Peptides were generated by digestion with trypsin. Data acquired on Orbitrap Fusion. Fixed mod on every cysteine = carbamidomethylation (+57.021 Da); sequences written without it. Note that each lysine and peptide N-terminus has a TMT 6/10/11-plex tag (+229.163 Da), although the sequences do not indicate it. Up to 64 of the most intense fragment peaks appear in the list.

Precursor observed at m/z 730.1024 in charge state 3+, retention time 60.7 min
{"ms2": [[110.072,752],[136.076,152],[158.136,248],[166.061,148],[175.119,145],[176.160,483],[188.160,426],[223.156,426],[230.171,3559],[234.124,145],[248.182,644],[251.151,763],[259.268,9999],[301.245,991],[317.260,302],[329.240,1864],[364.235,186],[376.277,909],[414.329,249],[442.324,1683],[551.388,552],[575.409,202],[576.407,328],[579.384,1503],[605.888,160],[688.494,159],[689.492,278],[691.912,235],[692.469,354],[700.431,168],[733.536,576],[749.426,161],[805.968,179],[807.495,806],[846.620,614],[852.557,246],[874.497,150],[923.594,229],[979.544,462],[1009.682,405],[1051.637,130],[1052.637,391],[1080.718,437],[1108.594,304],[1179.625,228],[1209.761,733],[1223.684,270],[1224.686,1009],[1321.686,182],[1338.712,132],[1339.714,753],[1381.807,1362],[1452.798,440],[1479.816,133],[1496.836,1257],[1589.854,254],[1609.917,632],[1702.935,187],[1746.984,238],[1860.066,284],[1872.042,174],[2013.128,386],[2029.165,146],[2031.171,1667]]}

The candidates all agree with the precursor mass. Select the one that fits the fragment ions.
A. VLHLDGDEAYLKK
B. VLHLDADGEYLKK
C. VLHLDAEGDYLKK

Candidate A: VLHLDGDEAYLKK. Per candidate, the matched b and y ions number 19 for A, 15 for B and 15 for C.

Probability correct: 99%
Peak annotations:
110.072,immonium H
136.076,immonium Y
223.156,internal LH-CO
230.171,cleaved tag
251.151,internal LH
301.245,a(1)
329.240,b(1)
364.235,internal LHL
376.277,y(1)
414.329,a(2)
442.324,b(2)
551.388,a(3)
579.384,b(3)
692.469,b(4)
733.536,y(2)
807.495,b(5)
846.620,y(3)
979.544,b(7)
1009.682,y(4)
1080.718,y(5)
1108.594,b(8)
1179.625,b(9)
1209.761,y(6)
1381.807,y(8)
1479.816,y(9)-NH3
1496.836,y(9)
1609.917,y(10)
1746.984,y(11)
1860.066,y(12)